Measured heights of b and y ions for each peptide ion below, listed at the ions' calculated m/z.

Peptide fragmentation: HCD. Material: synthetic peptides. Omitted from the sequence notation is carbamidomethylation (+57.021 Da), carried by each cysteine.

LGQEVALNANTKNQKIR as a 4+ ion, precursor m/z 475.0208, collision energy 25
- 171.113, 170 "b2"
- 175.119, 40 "y1"
- 288.203, 20 "y2"
- 299.171, 150 "b3"
- 329.703, 20 "y5++"
- 334.533, 20 "y8+++"
- 358.212, 50 "y9+++"
- 393.751, 30 "y6++"
- 396.227, 160 "y10+++"
- 416.298, 20 "y3"
- 433.921, 190 "y11+++"
- 444.275, 80 "y7++"
- 457.600, 260 "y12+++"
- 490.623, 200 "y13+++"
- 501.296, 300 "y8++"
- 527.282, 130 "b5"
- 533.637, 120 "y14+++"
- 536.815, 440 "y9++"
- 576.323, 150 "y15+++"
- 593.836, 999 "y10++"
- 595.331, 420 "y16+++"
- 598.320, 260 "b6"
- 650.378, 350 "y11++"
- 658.399, 30 "y5"
- 685.897, 460 "y12++"
- 711.404, 30 "b7"
- 735.431, 180 "y13++"
- 786.494, 10 "y6"
- 799.952, 230 "y14++"

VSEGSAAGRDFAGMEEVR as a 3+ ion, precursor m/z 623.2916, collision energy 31
- 175.119, 140 "y1"
- 187.108, 240 "b2"
- 274.187, 160 "y2"
- 403.230, 60 "y3"
- 531.241, 20 "b6"
- 532.273, 60 "y4"
- 633.798, 140 "y11++"
- 669.317, 190 "y12++"
- 704.836, 240 "y13++"
- 720.334, 140 "y6"
- 748.352, 220 "y14++"
- 776.862, 949 "y15++"
- 791.372, 60 "y7"
- 841.384, 769 "y16++"
- 884.900, 999 "y17++"
- 938.440, 60 "y8"
- 1053.467, 30 "y9"

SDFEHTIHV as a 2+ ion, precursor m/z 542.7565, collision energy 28
- 118.086, 100 "y1"
- 203.066, 340 "b2"
- 255.145, 679 "y2"
- 303.672, 210 "y5++"
- 350.135, 200 "b3"
- 368.193, 50 "y6++"
- 368.229, 70 "y3"
- 441.727, 799 "y7++"
- 469.277, 280 "y4"
- 479.177, 80 "b4"
- 484.217, 999 "b8++"
- 499.241, 370 "y8++"
- 606.336, 569 "y5"
- 616.236, 180 "b5"
- 735.378, 340 "y6"
- 830.368, 350 "b7"
- 882.447, 320 "y7"
- 967.427, 90 "b8"

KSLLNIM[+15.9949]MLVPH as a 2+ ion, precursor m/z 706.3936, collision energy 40
- 156.077, 999 "y1"
- 216.134, 30 "b2"
- 253.130, 759 "y2"
- 329.218, 30 "b3"
- 335.218, 10 "b6++"
- 352.198, 30 "y3"
- 408.736, 20 "b7++"
- 442.302, 40 "b4"
- 556.345, 40 "b5"
- 669.429, 60 "b6"
- 743.358, 20 "y6"
- 816.465, 50 "b7"
- 947.505, 70 "b8"
- 1060.589, 20 "b9"
- 1159.658, 10 "b10"

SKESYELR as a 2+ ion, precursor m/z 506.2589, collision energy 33
- 175.119, 120 "y1"
- 216.134, 200 "b2"
- 288.203, 160 "y2"
- 345.177, 90 "b3"
- 417.246, 40 "y3"
- 432.209, 10 "b4"
- 462.743, 90 "y7++"
- 580.309, 90 "y4"
- 667.341, 460 "y5"
- 796.384, 999 "y6"

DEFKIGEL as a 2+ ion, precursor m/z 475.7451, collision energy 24
- 132.102, 200 "y1"
- 245.077, 539 "b2"
- 261.145, 10 "y2"
- 318.166, 30 "y3"
- 353.710, 20 "y6++"
- 392.145, 30 "b3"
- 410.198, 20 "b7++"
- 431.250, 70 "y4"
- 520.240, 20 "b4"
- 559.345, 200 "y5"
- 633.324, 40 "b5"
- 690.346, 30 "b6"
- 706.413, 999 "y6"
- 819.388, 190 "b7"

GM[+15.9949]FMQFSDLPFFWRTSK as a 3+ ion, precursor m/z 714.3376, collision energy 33
- 147.113, 70 "y1"
- 205.064, 230 "b2"
- 352.133, 100 "b3"
- 412.724, 40 "y6++"
- 483.173, 40 "b4"
- 491.294, 130 "y4"
- 534.785, 380 "y8++"
- 591.327, 120 "y9++"
- 648.840, 50 "y10++"
- 677.373, 240 "y5"
- 692.356, 50 "y11++"
- 765.891, 110 "y12++"
- 824.441, 320 "y6"
- 829.920, 80 "y13++"
- 895.440, 50 "y14++"
- 971.510, 280 "y7"
- 1068.562, 999 "y8"
- 1181.647, 140 "y9"
- 1296.674, 70 "y10"
- 1383.706, 120 "y11"
- 1530.774, 80 "y12"

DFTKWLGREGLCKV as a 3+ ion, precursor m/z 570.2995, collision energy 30
- 118.086, 246 "y1"
- 246.181, 277 "y2"
- 263.103, 492 "b2"
- 364.150, 215 "b3"
- 406.212, 92 "y3"
- 459.745, 169 "y8++"
- 492.245, 46 "b4"
- 502.769, 46 "b8++"
- 516.287, 277 "y9++"
- 567.291, 15 "b9++"
- 576.317, 31 "y5"
- 595.801, 77 "b10++"
- 609.327, 999 "y10++"
- 652.343, 246 "b11++"
- 673.374, 507 "y11++"
- 678.325, 77 "b5"
- 705.360, 31 "y6"
- 723.898, 738 "y12++"
- 732.359, 384 "b12++"
- 791.409, 46 "b6"
- 796.406, 215 "b13++"
- 918.483, 92 "y8"
- 1031.567, 46 "y9"
- 1217.646, 61 "y10"
- 1303.679, 31 "b11"

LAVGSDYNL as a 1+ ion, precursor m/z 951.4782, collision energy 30
- 185.128, 999 "b2"
- 246.145, 490 "y2"
- 284.197, 390 "b3"
- 341.218, 240 "b4"
- 409.208, 350 "y3"
- 543.277, 490 "b6"
- 706.341, 280 "b7"
- 767.357, 350 "y7"
- 820.384, 230 "b8"
- 838.394, 140 "y8"

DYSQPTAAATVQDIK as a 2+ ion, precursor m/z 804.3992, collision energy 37
- 147.113, 170 "y1"
- 260.197, 290 "y2"
- 279.098, 999 "b2"
- 366.130, 220 "b3"
- 375.224, 170 "y3"
- 494.188, 20 "b4"
- 503.282, 340 "y4"
- 557.809, 30 "y11++"
- 602.351, 260 "y5"
- 703.398, 270 "y6"
- 774.436, 300 "y7"
- 845.473, 320 "y8"
- 916.510, 250 "y9"
- 1017.557, 180 "y10"
- 1114.610, 719 "y11"
- 1329.701, 10 "y13"

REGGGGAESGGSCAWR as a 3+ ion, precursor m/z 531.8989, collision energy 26
- 175.119, 180 "y1"
- 257.622, 30 "b6++"
- 293.141, 140 "b7++"
- 296.637, 80 "y4++"
- 340.153, 80 "y5++"
- 357.662, 150 "b8++"
- 361.198, 230 "y2"
- 368.663, 80 "y6++"
- 397.174, 130 "y7++"
- 401.178, 120 "b9++"
- 429.689, 20 "b10++"
- 432.235, 220 "y3"
- 440.690, 260 "y8++"
- 457.215, 70 "b5"
- 458.199, 60 "b11++"
- 501.715, 50 "b12++"
- 514.237, 559 "b6"
- 585.274, 999 "b7"
- 592.266, 380 "y4"
- 679.298, 280 "y5"
- 714.317, 879 "b8"
- 736.320, 529 "y6"
- 793.341, 729 "y7"
- 801.349, 160 "b9"
- 858.370, 100 "b10"
- 880.373, 569 "y8"
- 915.391, 110 "b11"
- 1009.416, 30 "y9"